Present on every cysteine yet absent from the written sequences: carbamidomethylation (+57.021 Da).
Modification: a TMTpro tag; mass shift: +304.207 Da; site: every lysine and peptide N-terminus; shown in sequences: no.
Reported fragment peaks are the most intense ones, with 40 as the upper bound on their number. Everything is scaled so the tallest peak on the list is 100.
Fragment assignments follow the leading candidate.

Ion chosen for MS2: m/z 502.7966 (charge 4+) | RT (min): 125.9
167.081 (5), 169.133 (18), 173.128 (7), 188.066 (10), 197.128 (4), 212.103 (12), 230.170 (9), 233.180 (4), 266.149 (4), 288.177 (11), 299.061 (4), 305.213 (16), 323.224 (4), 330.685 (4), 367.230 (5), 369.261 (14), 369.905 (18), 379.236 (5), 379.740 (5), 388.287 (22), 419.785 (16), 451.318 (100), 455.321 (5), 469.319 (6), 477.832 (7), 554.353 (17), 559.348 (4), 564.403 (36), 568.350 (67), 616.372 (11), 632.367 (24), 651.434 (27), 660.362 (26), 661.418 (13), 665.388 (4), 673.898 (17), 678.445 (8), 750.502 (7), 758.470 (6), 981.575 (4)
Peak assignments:
y1	451.318
y2	564.403
y3	678.445
b1^2	369.261
b2^2	419.785
b3^2	469.319
y3-NH3	661.418
y4-NH3	758.470
y4-NH3^2	379.740
b5-H3PO4^2	568.350
b7-H3PO4^2	673.898
internal-PN	212.103
tag ion	305.213
Top hit: KTVS[Phospho]EPNLK [near certain]
Precursor error: -0.7 ppm
Bond coverage: 6 of 8
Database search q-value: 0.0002
Protein match: Histone deacetylase 7 (HDAC7, Q8WUI4)
Neutral mass: 2007.157 Da
Order not shown by the fragments: S4-P6

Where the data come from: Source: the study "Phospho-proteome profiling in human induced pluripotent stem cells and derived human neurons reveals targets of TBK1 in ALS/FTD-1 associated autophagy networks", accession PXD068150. Biological source: Homo sapiens. Recorded for this sample: method: TMTpro 18-plex, Orbitrap HCD MS2. Protease: trypsin. How were the ions fragmented? By HCD.